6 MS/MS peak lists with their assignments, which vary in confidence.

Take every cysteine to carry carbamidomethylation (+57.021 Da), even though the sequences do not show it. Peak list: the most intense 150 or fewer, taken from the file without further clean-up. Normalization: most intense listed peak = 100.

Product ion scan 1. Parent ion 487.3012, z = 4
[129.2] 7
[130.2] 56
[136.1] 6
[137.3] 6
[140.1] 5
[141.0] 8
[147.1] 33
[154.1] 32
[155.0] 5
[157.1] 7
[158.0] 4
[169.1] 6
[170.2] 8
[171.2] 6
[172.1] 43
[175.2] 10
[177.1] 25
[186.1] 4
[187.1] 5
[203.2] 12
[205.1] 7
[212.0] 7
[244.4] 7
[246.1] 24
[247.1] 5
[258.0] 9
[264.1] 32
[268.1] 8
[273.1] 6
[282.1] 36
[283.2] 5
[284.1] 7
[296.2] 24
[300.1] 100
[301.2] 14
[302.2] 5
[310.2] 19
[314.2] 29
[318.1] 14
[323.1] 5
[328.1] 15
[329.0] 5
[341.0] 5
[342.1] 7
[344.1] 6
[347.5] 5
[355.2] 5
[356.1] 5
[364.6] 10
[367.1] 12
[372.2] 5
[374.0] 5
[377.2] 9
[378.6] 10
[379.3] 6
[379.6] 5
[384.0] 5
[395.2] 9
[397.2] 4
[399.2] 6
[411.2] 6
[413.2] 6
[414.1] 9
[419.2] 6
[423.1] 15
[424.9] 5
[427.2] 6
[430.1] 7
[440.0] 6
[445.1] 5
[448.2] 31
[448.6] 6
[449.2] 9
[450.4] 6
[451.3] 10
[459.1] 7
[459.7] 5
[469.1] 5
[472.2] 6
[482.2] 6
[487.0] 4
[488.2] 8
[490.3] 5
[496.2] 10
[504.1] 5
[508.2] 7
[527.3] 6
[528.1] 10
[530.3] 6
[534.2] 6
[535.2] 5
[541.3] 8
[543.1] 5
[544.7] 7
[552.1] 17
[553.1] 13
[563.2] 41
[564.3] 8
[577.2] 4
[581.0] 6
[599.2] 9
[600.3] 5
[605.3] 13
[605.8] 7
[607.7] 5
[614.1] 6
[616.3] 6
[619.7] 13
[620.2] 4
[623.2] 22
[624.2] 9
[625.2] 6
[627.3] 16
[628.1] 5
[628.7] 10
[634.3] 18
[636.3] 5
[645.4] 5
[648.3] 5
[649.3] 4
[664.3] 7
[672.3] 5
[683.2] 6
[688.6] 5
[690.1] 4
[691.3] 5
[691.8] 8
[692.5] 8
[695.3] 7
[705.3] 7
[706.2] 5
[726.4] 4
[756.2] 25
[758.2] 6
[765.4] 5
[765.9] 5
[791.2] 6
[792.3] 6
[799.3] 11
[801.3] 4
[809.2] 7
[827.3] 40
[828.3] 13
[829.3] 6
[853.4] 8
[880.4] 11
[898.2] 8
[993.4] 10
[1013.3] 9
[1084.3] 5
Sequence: no peptide assigned
Measured neutral mass: 1945.176 Da

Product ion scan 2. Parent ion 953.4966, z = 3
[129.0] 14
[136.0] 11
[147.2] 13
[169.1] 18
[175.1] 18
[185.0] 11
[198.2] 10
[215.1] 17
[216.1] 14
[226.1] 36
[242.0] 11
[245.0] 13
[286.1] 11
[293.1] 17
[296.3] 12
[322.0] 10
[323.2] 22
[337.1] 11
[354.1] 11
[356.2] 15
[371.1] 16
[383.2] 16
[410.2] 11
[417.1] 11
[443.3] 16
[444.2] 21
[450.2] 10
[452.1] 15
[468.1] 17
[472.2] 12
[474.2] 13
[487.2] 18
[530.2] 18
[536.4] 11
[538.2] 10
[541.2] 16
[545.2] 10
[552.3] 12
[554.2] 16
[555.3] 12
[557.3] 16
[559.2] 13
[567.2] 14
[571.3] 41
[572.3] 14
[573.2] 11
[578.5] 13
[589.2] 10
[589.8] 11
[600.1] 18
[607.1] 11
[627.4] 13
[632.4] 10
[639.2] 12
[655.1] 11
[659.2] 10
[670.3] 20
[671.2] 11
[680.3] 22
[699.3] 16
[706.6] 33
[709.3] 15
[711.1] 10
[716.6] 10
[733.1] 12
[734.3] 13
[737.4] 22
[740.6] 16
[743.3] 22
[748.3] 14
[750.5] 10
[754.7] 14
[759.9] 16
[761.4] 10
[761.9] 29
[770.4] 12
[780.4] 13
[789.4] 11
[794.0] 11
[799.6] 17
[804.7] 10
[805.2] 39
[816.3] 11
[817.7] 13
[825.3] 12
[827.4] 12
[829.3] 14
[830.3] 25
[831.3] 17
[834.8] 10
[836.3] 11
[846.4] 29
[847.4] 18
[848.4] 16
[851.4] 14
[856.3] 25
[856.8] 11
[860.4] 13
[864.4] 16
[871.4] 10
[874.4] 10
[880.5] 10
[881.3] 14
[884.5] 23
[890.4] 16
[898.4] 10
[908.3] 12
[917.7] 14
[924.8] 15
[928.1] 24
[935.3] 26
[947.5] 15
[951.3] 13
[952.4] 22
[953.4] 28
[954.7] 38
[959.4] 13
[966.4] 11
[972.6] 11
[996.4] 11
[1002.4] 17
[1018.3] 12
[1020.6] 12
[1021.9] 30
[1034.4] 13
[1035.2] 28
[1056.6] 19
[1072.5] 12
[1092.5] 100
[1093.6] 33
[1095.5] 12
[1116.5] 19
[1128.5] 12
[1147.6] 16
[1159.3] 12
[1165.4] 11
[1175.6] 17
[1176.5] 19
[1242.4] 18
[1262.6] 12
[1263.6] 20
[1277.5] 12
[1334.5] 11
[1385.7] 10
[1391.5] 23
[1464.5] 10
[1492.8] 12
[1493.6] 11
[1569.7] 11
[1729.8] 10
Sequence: no peptide assigned
Measured neutral mass: 2857.468 Da

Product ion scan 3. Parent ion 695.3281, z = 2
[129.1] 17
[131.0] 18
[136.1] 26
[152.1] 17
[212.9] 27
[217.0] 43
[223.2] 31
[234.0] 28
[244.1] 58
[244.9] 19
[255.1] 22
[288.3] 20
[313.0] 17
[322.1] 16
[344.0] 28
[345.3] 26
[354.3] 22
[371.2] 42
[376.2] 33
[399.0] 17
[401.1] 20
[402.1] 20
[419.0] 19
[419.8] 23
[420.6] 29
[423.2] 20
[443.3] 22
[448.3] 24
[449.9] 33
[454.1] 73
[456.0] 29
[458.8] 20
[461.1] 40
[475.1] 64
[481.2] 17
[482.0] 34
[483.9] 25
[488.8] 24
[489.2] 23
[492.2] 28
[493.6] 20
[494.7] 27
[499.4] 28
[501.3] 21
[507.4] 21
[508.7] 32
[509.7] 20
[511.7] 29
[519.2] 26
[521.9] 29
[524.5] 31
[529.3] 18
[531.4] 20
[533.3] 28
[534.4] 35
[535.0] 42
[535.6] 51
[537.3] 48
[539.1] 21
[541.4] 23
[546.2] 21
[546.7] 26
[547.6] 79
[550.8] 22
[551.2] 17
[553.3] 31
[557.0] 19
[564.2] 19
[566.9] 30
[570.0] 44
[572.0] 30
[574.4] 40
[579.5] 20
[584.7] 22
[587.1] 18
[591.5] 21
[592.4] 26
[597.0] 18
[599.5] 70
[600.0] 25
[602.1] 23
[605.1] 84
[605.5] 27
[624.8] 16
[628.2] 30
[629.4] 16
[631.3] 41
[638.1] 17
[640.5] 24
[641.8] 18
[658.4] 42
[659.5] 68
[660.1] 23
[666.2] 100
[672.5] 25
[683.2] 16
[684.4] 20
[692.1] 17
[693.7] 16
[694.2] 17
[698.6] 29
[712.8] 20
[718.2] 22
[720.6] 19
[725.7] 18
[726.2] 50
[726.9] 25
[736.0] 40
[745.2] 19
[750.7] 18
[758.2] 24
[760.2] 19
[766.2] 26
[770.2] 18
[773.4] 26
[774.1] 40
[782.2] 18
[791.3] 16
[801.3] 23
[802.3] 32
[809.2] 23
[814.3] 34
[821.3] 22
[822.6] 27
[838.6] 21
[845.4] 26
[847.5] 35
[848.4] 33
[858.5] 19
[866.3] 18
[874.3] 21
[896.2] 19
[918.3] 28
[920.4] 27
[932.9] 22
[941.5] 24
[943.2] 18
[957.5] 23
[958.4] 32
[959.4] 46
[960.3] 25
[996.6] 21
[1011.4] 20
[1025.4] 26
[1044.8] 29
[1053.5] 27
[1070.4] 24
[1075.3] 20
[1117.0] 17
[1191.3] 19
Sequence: unknown
Measured neutral mass: 1388.642 Da

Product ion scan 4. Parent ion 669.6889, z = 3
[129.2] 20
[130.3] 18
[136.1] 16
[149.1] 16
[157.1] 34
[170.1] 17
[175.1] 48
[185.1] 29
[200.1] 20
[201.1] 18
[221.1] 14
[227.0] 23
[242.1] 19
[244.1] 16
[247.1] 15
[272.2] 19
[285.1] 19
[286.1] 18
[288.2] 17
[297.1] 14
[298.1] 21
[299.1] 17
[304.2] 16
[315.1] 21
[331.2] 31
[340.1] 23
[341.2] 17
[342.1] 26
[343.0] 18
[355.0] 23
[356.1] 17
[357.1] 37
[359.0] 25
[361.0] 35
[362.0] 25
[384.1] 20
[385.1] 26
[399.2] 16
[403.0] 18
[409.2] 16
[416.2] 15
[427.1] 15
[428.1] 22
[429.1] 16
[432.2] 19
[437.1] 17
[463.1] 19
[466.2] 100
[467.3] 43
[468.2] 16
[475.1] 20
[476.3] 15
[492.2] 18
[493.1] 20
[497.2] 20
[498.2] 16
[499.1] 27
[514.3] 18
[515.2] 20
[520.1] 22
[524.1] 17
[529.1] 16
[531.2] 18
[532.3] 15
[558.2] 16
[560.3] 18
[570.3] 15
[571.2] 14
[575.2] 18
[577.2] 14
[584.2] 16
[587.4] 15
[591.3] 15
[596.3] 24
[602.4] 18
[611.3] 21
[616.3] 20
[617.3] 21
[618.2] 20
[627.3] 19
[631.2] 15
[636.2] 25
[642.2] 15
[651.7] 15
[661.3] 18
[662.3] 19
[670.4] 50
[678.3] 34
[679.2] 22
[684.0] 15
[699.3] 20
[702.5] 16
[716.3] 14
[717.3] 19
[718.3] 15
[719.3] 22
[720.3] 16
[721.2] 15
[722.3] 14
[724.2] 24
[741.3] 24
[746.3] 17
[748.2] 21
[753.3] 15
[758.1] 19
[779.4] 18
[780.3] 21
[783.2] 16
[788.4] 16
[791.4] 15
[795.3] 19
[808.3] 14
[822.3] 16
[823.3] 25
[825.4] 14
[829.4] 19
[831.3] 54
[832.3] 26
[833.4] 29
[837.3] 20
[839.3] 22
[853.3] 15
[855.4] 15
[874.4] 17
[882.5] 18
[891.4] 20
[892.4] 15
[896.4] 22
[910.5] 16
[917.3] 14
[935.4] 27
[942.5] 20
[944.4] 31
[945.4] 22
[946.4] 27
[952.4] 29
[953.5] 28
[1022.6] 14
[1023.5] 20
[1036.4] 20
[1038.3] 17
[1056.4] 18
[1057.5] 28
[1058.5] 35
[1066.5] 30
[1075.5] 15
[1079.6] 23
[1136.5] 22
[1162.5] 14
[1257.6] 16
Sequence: no reliable match
Measured neutral mass: 2006.045 Da

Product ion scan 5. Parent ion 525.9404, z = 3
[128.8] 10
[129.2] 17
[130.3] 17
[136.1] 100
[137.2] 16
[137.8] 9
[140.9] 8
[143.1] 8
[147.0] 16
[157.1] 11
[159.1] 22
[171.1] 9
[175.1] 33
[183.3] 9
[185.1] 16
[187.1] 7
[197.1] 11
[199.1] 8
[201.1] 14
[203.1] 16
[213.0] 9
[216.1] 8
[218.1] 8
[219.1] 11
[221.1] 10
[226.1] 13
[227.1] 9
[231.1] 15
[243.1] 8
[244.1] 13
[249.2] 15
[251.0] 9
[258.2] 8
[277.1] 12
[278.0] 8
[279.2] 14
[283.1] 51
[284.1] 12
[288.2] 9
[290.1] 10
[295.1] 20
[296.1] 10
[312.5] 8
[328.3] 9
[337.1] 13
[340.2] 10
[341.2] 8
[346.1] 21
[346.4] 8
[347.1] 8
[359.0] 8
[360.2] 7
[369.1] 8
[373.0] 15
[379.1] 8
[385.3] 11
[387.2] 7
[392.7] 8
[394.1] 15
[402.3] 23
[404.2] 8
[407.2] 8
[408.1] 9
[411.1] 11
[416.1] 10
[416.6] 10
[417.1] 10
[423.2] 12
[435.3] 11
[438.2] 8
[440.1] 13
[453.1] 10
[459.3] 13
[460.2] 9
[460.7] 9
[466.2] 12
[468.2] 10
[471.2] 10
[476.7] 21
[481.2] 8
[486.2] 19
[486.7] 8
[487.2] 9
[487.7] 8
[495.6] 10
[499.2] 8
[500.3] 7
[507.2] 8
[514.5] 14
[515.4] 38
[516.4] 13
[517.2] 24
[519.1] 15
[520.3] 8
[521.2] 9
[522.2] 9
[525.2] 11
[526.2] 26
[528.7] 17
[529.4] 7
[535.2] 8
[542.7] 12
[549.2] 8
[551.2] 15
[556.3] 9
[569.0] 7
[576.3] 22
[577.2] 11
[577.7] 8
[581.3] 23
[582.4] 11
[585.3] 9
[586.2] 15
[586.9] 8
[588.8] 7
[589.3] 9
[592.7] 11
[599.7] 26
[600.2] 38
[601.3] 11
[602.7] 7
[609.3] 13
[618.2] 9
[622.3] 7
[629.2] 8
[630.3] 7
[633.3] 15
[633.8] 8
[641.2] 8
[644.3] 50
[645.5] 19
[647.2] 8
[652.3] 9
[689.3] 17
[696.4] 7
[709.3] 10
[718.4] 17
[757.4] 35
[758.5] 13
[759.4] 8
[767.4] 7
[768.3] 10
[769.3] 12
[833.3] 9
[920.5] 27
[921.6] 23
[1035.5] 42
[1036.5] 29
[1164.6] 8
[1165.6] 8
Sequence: YFTEDYLEIVKR
Confidence in the match: confident
Runners-up: none
Calculated monoisotopic mass: 1574.7981 Da | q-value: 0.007 | From protein: Glycosyl transferase, group 1 (Tery_2168, Q113C3) | Measured neutral mass: 1574.799 Da
Matched peaks:
136.1	imm(Y)
157.1	y1-18
175.1	y1
258.2	y4(2+)
283.1	a2
385.3	y3-17
402.3	y3
460.7	y7(2+)
515.4	y4
516.4	y4 iso1
633.3	y10(2+)
644.3	y5
645.5	y5 iso1
757.4	y6
758.5	y6 iso1
920.5	y7
1035.5	y8
1036.5	y8 iso1
1164.6	y9

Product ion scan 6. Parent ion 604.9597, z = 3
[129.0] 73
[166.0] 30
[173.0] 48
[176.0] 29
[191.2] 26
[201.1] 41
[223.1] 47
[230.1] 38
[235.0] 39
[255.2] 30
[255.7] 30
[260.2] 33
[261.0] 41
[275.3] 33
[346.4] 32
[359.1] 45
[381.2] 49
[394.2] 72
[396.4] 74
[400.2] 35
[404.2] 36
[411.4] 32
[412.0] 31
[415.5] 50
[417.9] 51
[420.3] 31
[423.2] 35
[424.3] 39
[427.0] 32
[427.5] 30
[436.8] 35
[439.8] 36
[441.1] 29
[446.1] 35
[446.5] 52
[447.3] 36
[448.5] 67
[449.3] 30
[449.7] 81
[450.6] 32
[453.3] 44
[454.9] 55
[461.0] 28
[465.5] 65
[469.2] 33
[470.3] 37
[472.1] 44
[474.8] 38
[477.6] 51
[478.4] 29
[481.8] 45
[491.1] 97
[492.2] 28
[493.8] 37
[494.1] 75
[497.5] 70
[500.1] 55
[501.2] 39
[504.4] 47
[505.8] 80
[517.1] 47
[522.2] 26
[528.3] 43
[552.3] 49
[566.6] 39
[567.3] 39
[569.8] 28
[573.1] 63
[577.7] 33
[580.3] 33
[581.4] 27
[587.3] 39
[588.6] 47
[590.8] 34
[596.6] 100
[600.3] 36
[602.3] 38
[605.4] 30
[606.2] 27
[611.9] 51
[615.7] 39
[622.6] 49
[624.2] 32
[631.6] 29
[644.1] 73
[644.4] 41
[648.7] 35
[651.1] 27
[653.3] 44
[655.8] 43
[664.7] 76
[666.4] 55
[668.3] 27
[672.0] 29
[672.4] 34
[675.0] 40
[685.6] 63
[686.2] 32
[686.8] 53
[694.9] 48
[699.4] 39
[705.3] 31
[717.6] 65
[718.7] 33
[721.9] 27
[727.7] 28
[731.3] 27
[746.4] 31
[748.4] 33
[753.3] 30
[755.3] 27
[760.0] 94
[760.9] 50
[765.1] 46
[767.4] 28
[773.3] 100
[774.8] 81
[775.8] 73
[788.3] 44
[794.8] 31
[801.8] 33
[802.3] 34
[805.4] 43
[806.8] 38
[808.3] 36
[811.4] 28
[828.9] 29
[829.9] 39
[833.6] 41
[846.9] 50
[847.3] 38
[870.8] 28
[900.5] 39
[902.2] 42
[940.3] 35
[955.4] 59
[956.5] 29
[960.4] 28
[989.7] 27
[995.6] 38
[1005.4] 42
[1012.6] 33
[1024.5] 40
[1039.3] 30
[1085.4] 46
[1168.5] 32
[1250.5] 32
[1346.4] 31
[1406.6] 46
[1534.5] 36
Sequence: unknown
Measured neutral mass: 1811.857 Da

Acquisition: The sample analysed here came from Trichodesmium erythraeum IMS101. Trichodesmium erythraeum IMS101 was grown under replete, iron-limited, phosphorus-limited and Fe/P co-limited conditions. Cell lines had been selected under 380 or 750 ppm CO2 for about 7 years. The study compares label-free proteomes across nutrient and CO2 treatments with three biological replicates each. Conditions of this sample: strain: IMS101. Protease used: trypsin. The data come from Orbitrap Fusion. Fragment masses are of low resolution, good to about 0.5 m/z.